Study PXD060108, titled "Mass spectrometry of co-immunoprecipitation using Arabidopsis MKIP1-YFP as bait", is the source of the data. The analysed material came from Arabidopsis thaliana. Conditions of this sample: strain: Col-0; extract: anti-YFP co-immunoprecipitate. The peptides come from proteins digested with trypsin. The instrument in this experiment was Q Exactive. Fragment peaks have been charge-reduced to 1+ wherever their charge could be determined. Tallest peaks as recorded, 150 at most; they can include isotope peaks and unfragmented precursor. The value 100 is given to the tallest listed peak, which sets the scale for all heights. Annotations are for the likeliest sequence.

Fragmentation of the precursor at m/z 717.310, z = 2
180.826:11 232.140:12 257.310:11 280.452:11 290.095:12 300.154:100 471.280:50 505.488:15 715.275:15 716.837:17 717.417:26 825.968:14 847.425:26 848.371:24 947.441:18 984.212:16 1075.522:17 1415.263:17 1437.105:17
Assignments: 232.140 -> y2 +GR | 848.371 -> y8 | 947.441 -> y9 +V | 1075.522 -> y10 +Q
Shortlist:
- NDEQVDEGSLDGR, probability 90%
Modifications: none | Formula: C55H88N18O27 | Matched intensity: 17% | Bonds covered: 4 of 12 | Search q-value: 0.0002 | Measured neutral mass: 1432.605 Da | Order taken from the database: N1-E3, D6-D11, G12-R13